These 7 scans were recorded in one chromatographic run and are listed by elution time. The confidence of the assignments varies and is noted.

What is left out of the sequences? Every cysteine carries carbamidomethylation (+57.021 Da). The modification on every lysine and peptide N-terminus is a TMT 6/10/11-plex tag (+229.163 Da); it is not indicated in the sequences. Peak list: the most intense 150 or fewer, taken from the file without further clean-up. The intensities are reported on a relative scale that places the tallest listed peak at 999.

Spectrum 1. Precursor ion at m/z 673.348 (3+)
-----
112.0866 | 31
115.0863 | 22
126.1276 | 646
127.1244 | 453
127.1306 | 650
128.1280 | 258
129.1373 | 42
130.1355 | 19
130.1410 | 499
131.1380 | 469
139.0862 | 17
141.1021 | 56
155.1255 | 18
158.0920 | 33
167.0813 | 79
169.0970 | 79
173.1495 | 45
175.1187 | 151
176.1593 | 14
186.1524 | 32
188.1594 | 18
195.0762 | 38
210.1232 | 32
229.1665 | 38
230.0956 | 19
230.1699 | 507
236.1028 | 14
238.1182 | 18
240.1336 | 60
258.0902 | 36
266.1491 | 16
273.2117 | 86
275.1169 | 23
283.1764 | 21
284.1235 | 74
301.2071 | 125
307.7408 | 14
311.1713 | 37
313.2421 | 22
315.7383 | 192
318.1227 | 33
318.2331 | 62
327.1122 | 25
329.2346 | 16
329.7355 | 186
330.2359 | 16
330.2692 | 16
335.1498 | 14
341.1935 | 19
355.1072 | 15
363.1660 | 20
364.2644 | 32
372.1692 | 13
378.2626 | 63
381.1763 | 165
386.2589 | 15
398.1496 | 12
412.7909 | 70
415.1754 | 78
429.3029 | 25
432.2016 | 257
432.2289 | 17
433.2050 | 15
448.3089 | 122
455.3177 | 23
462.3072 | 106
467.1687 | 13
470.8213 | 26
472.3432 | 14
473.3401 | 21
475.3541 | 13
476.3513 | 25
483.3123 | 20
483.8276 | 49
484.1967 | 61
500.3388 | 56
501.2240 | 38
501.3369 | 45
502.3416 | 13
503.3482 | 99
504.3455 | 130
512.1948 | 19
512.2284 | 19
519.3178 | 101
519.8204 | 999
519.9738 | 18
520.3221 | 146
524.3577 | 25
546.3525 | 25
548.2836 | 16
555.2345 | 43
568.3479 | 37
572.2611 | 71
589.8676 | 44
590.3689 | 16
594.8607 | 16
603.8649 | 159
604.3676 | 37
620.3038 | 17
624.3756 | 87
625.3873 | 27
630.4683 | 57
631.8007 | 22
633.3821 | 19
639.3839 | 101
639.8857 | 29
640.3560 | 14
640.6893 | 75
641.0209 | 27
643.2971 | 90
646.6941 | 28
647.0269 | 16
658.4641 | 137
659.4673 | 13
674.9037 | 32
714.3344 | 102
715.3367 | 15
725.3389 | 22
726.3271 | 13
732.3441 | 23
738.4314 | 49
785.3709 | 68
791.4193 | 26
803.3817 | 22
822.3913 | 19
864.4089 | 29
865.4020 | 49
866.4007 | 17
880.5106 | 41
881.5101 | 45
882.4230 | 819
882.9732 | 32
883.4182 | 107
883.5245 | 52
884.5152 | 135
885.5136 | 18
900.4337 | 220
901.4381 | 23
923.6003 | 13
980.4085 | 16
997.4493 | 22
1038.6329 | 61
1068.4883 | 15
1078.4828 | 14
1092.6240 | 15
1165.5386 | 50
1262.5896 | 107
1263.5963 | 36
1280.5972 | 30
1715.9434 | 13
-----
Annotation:
y1 +R: 175.1187
y2 +C: 335.1498
y3 +P: 432.2016
y9: 980.4085
b1 +A: 301.2071
b2 +K: 658.4641
b2++: 329.7355
b3++ +P: 378.2626
b5 +PA: 923.6003
b5++: 462.3072
b6 +D: 1038.6329
b6++: 519.8204
b7++ +P: 568.3479
b8++ +A: 603.8649
b9++ +A: 639.3839
y1-NH3: 158.0920
y2-NH3: 318.1227
y3-NH3: 415.1754
y4-H3PO4: 501.2240
y5-H3PO4: 572.2611
y5-NH3++: 327.1122
y6-H3PO4: 643.2971
y7-H3PO4: 714.3344
y7-NH3++: 398.1496
y8-H3PO4: 785.3709
y9-H3PO4: 882.4230
y10-H3PO4: 997.4493
y11-H3PO4: 1068.4883
y12-H3PO4: 1165.5386
y13-H3PO4: 1262.5896
y13-H3PO4++: 631.8007
b8-H2O++: 594.8607
a1: 273.2117
a2: 630.4683
prec-H3PO4+++: 640.6893
int PA-CO: 141.1021
int PA: 169.0970
int PC-CO: 230.0956
int PAA: 240.1336
int PC: 258.0902
int PPA: 266.1491
int PAD: 284.1235
int PAAA: 311.1713
int PPAD: 381.1763
int KP: 455.3177
imm. R-NH3: 112.0866
intact tag: 230.1699
reporter ion: 126.1276
reporter ion: 127.1244
reporter ion: 127.1306
reporter ion: 128.1280
reporter ion: 129.1373
reporter ion: 130.1355
reporter ion: 130.1410
reporter ion: 131.1380
b2++ iso1: 330.2359
y3 iso1: 433.2050
b6++ iso1: 520.3221
b8++ iso1: 604.3676
b9++ iso1: 639.8857
prec-H3PO4+++ iso1: 641.0209
b2 iso1: 659.4673
y7-H3PO4 iso1: 715.3367
y13-H3PO4 iso1: 1263.5963
Putative peptide: AKPPADPAAAAS[Phospho]PCR
How sure: near certain
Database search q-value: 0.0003

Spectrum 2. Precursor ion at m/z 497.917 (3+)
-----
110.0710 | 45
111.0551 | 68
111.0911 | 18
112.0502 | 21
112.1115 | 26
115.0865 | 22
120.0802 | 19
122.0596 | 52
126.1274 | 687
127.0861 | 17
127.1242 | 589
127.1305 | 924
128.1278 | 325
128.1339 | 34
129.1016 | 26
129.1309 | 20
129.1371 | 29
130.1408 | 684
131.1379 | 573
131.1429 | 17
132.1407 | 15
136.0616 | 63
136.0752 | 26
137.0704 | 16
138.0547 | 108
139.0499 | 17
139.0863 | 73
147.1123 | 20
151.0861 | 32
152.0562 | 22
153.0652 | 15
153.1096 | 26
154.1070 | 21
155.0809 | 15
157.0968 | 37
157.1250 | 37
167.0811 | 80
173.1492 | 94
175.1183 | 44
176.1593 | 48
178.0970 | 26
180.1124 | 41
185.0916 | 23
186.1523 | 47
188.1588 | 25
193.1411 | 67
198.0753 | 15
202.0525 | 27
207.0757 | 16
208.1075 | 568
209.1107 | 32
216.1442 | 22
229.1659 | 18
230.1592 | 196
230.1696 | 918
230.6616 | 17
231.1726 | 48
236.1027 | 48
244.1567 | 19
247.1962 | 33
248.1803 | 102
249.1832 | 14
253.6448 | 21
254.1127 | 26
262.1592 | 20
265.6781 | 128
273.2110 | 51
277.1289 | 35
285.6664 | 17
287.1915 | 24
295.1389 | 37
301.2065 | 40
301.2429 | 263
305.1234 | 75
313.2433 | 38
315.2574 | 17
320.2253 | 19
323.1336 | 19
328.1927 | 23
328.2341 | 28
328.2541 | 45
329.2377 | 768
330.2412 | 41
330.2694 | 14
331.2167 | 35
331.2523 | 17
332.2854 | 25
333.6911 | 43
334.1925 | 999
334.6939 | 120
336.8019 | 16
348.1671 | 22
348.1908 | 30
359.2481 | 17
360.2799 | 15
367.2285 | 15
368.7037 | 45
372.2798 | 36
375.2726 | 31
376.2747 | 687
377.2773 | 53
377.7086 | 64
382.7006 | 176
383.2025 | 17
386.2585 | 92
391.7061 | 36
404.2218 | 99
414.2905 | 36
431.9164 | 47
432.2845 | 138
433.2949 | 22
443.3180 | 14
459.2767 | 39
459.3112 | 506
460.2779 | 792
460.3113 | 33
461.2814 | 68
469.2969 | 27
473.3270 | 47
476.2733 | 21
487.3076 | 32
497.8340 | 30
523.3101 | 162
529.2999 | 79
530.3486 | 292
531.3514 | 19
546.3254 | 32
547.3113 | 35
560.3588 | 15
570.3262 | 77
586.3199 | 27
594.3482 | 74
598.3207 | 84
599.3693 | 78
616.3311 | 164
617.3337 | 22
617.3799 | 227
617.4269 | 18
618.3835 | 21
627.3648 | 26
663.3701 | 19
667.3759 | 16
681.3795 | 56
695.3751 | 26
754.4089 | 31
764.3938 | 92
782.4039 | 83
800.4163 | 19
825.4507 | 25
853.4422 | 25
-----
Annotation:
y1 +K: 376.2747
y2 +M[Oxidation]: 523.3101
y2++: 262.1592
y3 +A: 594.3482
y4 +S: 681.3795
b1 +V: 329.2377
b2 +M: 460.2779
b3 +S: 547.3113
y1-NH3: 359.2481
y2-CH4SO: 459.3112
y2-CH4SO++: 230.1592
y2-NH3++: 253.6448
y3-CH4SO: 530.3486
y4-CH4SO: 617.3799
y4-H2O: 663.3701
b3-H2O: 529.2999
b4-H3PO4: 616.3311
b6-H3PO4: 800.4163
a1: 301.2429
a2: 432.2845
intact tag: 230.1696
reporter ion: 126.1274
reporter ion: 127.1242
reporter ion: 127.1305
reporter ion: 128.1278
reporter ion: 128.1339
reporter ion: 129.1309
reporter ion: 129.1371
reporter ion: 130.1408
reporter ion: 131.1379
reporter ion: 131.1429
reporter ion iso1: 132.1407
y2-CH4SO++ iso1: 230.6616
intact tag iso1: 231.1726
b1 iso1: 330.2412
y1 iso1: 377.2773
y2-CH4SO iso1: 460.3113
b2 iso1: 461.2814
y3-CH4SO iso1: 531.3514
b4-H3PO4 iso1: 617.3337
y4-CH4SO iso1: 618.3835
Putative peptide: VMSS[Phospho]PSAM[Oxidation]K
How sure: near certain
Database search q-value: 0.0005

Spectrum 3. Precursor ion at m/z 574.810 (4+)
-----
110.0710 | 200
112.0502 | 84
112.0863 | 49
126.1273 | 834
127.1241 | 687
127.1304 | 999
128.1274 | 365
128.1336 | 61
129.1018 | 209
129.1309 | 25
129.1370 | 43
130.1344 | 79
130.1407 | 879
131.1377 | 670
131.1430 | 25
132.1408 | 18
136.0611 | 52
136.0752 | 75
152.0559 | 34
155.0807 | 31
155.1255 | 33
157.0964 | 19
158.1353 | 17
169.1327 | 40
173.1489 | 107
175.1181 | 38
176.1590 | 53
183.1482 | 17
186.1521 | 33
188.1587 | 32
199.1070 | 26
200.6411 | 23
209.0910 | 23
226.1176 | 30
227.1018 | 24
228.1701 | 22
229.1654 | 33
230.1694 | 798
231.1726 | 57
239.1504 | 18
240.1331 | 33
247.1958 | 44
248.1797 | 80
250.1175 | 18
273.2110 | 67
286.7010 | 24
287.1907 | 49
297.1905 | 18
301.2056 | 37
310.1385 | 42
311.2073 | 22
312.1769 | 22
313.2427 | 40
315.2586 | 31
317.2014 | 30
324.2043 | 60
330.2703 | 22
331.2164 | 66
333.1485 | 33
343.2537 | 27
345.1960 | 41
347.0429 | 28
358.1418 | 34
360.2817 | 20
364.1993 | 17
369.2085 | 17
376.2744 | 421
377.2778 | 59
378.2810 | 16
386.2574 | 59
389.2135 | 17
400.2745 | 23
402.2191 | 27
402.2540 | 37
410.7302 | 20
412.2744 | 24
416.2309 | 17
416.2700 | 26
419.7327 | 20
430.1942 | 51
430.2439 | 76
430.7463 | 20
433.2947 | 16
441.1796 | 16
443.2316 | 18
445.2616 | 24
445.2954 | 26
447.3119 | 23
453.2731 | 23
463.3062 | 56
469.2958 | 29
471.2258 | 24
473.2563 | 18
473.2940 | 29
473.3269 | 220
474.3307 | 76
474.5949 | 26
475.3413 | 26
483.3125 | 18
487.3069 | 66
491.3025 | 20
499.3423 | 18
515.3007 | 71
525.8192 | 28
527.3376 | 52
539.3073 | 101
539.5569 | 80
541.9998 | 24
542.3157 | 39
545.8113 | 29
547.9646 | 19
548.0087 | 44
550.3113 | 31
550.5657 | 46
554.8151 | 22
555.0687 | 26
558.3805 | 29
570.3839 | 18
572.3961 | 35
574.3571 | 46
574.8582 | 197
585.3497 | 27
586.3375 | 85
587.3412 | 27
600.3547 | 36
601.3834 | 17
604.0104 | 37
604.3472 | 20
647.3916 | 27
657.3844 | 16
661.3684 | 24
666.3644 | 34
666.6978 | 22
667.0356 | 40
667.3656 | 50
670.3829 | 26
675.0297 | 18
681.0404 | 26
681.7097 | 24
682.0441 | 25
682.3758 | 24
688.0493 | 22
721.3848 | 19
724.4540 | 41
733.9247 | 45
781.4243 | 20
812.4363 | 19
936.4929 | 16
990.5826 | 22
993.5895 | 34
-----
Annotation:
y1 +K: 376.2744
y2 +D: 491.3025
y3++ +R: 324.2043
y5++ +PD: 430.2439
b1 +D: 345.1960
b2 +G: 402.2191
b3 +L: 515.3007
b4 +A: 586.3375
b6 +PE: 812.4363
b7++ +K: 585.3497
y2-H2O: 473.2940
b9-H3PO4++: 670.3829
a1: 317.2014
a3: 487.3069
prec-H3PO4++++: 550.3113
imm. R-NH3: 112.0863
intact tag: 230.1694
reporter ion: 126.1273
reporter ion: 127.1241
reporter ion: 127.1304
reporter ion: 128.1274
reporter ion: 128.1336
reporter ion: 129.1309
reporter ion: 129.1370
reporter ion: 130.1344
reporter ion: 130.1407
reporter ion: 131.1377
reporter ion: 131.1430
reporter ion iso1: 132.1408
intact tag iso1: 231.1726
y1 iso1: 377.2778
y1 iso2: 378.2810
y5++ iso1: 430.7463
prec-H3PO4++++ iso1: 550.5657
b4 iso1: 587.3412
Putative peptide: DGLAPEKTS[Phospho]PDRDK
How sure: likely
Alternatives: DGLAPEKT[Phospho]SPDRDK, long shot
The peaks do not settle the modification site.

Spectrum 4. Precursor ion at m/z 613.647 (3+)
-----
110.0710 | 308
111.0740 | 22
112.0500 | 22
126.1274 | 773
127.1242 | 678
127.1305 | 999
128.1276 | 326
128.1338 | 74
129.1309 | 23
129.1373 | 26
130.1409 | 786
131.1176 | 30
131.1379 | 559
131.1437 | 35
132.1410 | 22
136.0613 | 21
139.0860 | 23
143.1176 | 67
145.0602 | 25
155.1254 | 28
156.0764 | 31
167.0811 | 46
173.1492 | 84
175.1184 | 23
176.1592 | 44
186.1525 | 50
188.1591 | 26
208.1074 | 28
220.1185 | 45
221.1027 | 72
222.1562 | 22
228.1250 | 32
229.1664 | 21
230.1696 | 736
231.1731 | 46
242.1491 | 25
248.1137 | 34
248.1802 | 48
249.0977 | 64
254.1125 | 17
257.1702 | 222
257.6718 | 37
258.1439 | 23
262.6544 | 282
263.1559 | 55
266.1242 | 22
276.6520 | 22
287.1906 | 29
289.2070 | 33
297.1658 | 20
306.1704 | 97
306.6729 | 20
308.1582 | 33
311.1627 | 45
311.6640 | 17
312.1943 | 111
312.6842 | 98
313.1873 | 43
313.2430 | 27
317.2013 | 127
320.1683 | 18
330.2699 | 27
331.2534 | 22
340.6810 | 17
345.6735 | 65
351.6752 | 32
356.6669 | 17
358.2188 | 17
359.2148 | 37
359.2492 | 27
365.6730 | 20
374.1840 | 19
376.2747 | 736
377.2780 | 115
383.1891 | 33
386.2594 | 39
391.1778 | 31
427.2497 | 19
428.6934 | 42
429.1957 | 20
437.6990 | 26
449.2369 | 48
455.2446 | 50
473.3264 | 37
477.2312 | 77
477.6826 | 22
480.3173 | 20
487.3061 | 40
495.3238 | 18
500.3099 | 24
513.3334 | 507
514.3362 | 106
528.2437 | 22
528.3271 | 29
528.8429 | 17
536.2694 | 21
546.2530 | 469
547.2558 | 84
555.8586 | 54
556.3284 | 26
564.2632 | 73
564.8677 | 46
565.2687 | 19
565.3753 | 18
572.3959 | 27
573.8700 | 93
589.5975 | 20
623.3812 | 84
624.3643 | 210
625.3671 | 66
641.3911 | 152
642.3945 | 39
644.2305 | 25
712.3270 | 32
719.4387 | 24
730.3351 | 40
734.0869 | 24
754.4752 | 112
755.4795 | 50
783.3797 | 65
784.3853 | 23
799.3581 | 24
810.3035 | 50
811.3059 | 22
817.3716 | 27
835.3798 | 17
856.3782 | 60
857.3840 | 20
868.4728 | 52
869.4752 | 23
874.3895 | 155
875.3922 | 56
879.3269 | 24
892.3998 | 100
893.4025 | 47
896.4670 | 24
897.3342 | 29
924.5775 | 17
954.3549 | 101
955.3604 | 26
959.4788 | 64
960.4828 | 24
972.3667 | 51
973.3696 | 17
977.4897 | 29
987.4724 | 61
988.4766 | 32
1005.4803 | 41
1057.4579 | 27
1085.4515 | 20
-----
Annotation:
y1 +K: 376.2747
y2 +H: 513.3334
y2++: 257.1702
y3 +Q: 641.3911
y4 +I: 754.4752
y6 +GI: 924.5775
b1 +S: 317.2013
b2 +C: 477.2312
b3 +S[Phospho]: 644.2305
b7: 972.3667
b8 +I: 1085.4515
y1-NH3: 359.2492
y2-H2O: 495.3238
y3-H2O: 623.3812
y3-NH3: 624.3643
y3-NH3++: 312.6842
b3-H3PO4: 546.2530
b5-H3PO4: 730.3351
b5-H2O: 810.3035
b6-H3PO4: 817.3716
b6-H2O: 897.3342
b7-H3PO4: 874.3895
b7-H2O: 954.3549
b8-H3PO4: 987.4724
a1: 289.2070
a2: 449.2369
a8: 1057.4579
int SG: 145.0602
int IQ: 242.1491
int SGI: 258.1439
int QH: 266.1242
imm. H: 110.0710
intact tag: 230.1696
reporter ion: 126.1274
reporter ion: 127.1242
reporter ion: 127.1305
reporter ion: 128.1276
reporter ion: 128.1338
reporter ion: 129.1309
reporter ion: 129.1373
reporter ion: 130.1409
reporter ion: 131.1379
reporter ion: 131.1437
imm. H iso1: 111.0740
reporter ion iso1: 132.1410
intact tag iso1: 231.1731
y2++ iso1: 257.6718
y3-NH3++ iso1: 313.1873
y1 iso1: 377.2780
y2 iso1: 514.3362
b3-H3PO4 iso1: 547.2558
y3-NH3 iso1: 625.3671
y3 iso1: 642.3945
y4 iso1: 755.4795
b5-H2O iso1: 811.3059
b7-H3PO4 iso1: 875.3922
b7-H2O iso1: 955.3604
b7 iso1: 973.3696
b8-H3PO4 iso1: 988.4766
Putative peptide: SCS[Phospho]PSSGIIQHK
How sure: very likely

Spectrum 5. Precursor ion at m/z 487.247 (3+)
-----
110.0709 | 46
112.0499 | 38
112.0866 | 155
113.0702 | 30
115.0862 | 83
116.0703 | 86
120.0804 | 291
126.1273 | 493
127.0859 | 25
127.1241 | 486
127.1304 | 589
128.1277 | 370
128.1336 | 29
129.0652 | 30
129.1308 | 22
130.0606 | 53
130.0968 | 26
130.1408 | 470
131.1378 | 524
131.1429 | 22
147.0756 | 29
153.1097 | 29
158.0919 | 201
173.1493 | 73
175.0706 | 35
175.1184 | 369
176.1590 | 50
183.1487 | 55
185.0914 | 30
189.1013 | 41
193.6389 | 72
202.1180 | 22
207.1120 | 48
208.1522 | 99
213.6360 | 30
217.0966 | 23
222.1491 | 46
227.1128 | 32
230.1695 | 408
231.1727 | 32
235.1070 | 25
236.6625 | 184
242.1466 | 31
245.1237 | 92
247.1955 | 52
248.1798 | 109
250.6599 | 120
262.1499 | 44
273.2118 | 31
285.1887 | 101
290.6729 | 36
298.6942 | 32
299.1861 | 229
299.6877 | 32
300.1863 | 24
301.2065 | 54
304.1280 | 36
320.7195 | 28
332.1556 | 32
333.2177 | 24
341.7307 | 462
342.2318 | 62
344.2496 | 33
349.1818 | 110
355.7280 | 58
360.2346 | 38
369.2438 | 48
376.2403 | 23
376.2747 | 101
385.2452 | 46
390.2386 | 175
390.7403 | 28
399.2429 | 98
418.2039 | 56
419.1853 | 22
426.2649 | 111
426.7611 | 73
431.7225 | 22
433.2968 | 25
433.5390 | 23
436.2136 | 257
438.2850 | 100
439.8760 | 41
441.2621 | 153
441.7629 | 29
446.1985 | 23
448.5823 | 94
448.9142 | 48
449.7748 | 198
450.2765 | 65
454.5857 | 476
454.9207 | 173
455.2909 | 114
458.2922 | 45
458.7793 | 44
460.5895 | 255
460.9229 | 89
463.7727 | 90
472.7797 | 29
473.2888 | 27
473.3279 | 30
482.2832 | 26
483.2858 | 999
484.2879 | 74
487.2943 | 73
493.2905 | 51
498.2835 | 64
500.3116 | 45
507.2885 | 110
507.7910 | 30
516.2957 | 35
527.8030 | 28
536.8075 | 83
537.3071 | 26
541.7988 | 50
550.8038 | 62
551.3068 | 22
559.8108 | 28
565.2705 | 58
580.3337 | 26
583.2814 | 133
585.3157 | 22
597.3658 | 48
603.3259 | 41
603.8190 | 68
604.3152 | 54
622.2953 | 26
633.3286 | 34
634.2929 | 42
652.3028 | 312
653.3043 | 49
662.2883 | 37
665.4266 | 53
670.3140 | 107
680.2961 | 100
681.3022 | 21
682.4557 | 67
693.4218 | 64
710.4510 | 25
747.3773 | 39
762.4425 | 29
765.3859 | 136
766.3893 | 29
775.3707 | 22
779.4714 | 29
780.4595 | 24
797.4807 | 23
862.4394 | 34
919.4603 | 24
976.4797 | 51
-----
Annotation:
y1 +R: 175.1184
y2 +S: 262.1499
y3 +S: 349.1818
y4 +S: 436.2136
y5 +F: 583.2814
b1++ +R: 193.6389
b2++ +G: 222.1491
b3 +G: 500.3116
b3++: 250.6599
b4 +P: 597.3658
b4++: 299.1861
b5 +I: 710.4510
b5++: 355.7280
y1-NH3: 158.0919
y2-NH3: 245.1237
y3-NH3: 332.1556
y4-H2O: 418.2039
y4-NH3: 419.1853
y5-H2O: 565.2705
y6-H3PO4: 652.3028
y7-H3PO4: 765.3859
y8-H3PO4: 862.4394
y8-H3PO4++: 431.7225
y9-H3PO4: 919.4603
y10-H3PO4: 976.4797
b2-NH3: 426.2649
b2-NH3++: 213.6360
b3-NH3: 483.2858
b3-NH3++: 242.1466
b4-NH3: 580.3337
b4-NH3++: 290.6729
b5-NH3: 693.4218
b6-H3PO4: 779.4714
b6-H3PO4++: 390.2386
b7-H3PO4++: 463.7727
b8-H3PO4++: 507.2885
b9-H3PO4++: 550.8038
a5: 682.4557
prec-H3PO4+++: 454.5857
int SS-CO: 147.0756
int SS: 175.0706
int FS-CO: 207.1120
int FS-H2O: 217.0966
int FS: 235.1070
imm. R-NH3: 112.0866
imm. F: 120.0804
intact tag: 230.1695
reporter ion: 126.1273
reporter ion: 127.1241
reporter ion: 127.1304
reporter ion: 128.1277
reporter ion: 128.1336
reporter ion: 129.1308
reporter ion: 130.1408
reporter ion: 131.1378
reporter ion: 131.1429
intact tag iso1: 231.1727
b4++ iso1: 299.6877
b4++ iso2: 300.1863
b6-H3PO4++ iso1: 390.7403
prec-H3PO4+++ iso1: 454.9207
b3-NH3 iso1: 484.2879
b8-H3PO4++ iso1: 507.7910
b9-H3PO4++ iso1: 551.3068
y6-H3PO4 iso1: 653.3043
y7-H3PO4 iso1: 766.3893
Putative peptide: RGGPIS[Phospho]FSSSR
How sure: near certain

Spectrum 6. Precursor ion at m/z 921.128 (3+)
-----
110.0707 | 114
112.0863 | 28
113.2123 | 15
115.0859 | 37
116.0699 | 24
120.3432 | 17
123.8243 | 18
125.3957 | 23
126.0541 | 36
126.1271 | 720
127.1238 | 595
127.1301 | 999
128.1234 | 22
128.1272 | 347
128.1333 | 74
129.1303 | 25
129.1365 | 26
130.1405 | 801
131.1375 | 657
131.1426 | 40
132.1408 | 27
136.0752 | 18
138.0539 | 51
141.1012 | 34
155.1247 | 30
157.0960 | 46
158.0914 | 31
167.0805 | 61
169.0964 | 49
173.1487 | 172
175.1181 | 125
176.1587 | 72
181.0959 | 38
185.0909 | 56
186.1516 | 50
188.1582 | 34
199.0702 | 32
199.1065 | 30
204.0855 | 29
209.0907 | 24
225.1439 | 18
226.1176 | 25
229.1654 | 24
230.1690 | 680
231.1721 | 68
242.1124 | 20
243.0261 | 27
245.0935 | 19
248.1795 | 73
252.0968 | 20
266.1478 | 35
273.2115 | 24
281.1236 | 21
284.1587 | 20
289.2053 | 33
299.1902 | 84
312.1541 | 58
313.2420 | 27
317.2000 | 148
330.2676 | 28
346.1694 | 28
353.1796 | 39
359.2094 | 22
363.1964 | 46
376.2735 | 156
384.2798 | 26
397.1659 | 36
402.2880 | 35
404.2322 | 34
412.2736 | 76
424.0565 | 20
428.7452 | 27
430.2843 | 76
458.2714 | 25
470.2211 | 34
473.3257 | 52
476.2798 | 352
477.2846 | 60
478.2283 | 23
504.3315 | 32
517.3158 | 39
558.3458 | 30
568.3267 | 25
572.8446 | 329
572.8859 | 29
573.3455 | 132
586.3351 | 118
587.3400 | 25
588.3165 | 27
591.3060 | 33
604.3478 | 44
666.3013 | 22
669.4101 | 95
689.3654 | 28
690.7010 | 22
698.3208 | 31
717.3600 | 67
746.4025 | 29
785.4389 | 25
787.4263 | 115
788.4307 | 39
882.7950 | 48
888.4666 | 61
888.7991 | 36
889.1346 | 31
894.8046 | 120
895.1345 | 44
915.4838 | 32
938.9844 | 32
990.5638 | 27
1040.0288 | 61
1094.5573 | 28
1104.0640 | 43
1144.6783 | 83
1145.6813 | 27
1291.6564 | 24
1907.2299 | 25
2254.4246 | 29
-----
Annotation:
y1 +R: 175.1181
y3 +ST: 363.1964
y4 +L: 476.2798
y5 +D: 591.3060
y7 +PV: 787.4263
y8 +K: 1144.6783
y8++: 572.8446
y11++ +TMD: 746.4025
b1 +S: 317.2000
b2 +I: 430.2843
b3 +S: 517.3158
y1-NH3: 158.0914
y3-NH3: 346.1694
y4-H2O: 458.2714
b2-H2O: 412.2736
b4-H3PO4: 586.3351
b4-H2O: 666.3013
b14-H3PO4++: 938.9844
b17-H3PO4++: 1094.5573
a1: 289.2053
a2: 402.2880
prec-H3PO4+++: 888.4666
int PSV-H2O: 266.1478
int PSV: 284.1587
int PVD: 312.1541
int DKPV: 669.4101
imm. R-NH3: 112.0863
intact tag: 230.1690
reporter ion: 126.1271
reporter ion: 127.1238
reporter ion: 127.1301
reporter ion: 128.1234
reporter ion: 128.1272
reporter ion: 128.1333
reporter ion: 129.1303
reporter ion: 129.1365
reporter ion: 130.1405
reporter ion: 131.1375
reporter ion: 131.1426
reporter ion iso1: 132.1408
intact tag iso1: 231.1721
y4 iso1: 477.2846
y8++ iso1: 573.3455
b4-H3PO4 iso1: 587.3400
y7 iso1: 788.4307
prec-H3PO4+++ iso1: 888.7991
prec-H3PO4+++ iso2: 889.1346
y8 iso1: 1145.6813
Putative peptide: SISS[Phospho]PSVSSETMDKPVDLSTR
How sure: toss-up
Alternatives: SISSPS[Phospho]VSSETMDKPVDLSTR, long shot; SISSPSVS[Phospho]SETMDKPVDLSTR, long shot; SISSPSVSS[Phospho]ETMDKPVDLSTR, long shot
The peaks do not settle the modification site.

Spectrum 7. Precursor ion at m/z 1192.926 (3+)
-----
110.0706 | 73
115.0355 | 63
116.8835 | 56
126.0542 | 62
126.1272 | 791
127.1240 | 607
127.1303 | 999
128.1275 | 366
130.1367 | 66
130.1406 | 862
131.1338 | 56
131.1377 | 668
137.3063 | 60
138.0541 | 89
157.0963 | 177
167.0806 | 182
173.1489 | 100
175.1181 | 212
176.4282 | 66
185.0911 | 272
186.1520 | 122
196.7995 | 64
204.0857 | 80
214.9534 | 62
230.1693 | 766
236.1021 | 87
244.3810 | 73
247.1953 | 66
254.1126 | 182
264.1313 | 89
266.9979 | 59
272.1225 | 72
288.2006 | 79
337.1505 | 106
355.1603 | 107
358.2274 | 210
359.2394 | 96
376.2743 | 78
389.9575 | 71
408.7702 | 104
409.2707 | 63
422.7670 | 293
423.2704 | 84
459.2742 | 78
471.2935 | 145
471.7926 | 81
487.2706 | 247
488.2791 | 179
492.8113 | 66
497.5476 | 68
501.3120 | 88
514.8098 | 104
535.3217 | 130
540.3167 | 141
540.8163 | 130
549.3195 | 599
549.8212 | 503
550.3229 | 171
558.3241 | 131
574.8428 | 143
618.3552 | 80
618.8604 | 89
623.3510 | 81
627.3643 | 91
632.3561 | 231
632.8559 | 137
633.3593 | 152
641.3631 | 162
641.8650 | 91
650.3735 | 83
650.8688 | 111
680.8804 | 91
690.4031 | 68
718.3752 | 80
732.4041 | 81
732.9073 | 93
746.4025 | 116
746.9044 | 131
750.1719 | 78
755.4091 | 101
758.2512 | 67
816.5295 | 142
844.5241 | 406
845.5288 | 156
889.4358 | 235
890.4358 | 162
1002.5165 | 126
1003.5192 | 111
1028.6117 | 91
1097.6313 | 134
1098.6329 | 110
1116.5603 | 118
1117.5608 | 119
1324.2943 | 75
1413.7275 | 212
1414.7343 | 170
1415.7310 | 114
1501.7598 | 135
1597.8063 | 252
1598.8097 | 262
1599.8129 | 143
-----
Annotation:
y1 +R: 175.1181
y2 +I: 288.2006
y3 +A: 359.2394
y6 +TEE: 718.3752
y8 +GN: 889.4358
y9 +L: 1002.5165
y10 +N: 1116.5603
y13 +PSL: 1413.7275
y15 +PS: 1597.8063
b1 +Q: 358.2274
b2 +E: 487.2706
b3 +K: 844.5241
b3++: 422.7670
b4++ +P: 471.2935
b5 +S: 1028.6117
b5++: 514.8098
b6-H3PO4: 1097.6313
b6-H3PO4++: 549.3195
b8-H3PO4++: 641.3631
b10-H3PO4++: 755.4091
a2: 459.2742
a3: 816.5295
int PS-CO: 157.0963
int PS-H2O: 167.0806
int PS: 185.0911
int PSS-H2O: 254.1126
int PSS: 272.1225
intact tag: 230.1693
reporter ion: 126.1272
reporter ion: 127.1240
reporter ion: 127.1303
reporter ion: 128.1275
reporter ion: 130.1367
reporter ion: 130.1406
reporter ion: 131.1338
reporter ion: 131.1377
b3++ iso1: 423.2704
b4++ iso1: 471.7926
b6-H3PO4++ iso1: 549.8212
b6-H3PO4++ iso2: 550.3229
b8-H3PO4++ iso1: 641.8650
b3 iso1: 845.5288
y8 iso1: 890.4358
y9 iso1: 1003.5192
b6-H3PO4 iso1: 1098.6329
y10 iso1: 1117.5608
y13 iso1: 1414.7343
y13 iso2: 1415.7310
y15 iso1: 1598.8097
y15 iso2: 1599.8129
Putative peptide: QEKPSS[Phospho]PSPMPSSTPSPSLNLGNTEEAIR
How sure: likely
Alternatives: QEKPSSPS[Phospho]PMPSSTPSPSLNLGNTEEAIR, long shot
The peaks do not settle the modification site.

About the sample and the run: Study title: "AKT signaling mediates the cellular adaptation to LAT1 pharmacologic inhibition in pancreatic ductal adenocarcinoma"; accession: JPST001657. Species of origin: Homo sapiens. Digested with trypsin. Instrument = Q Exactive.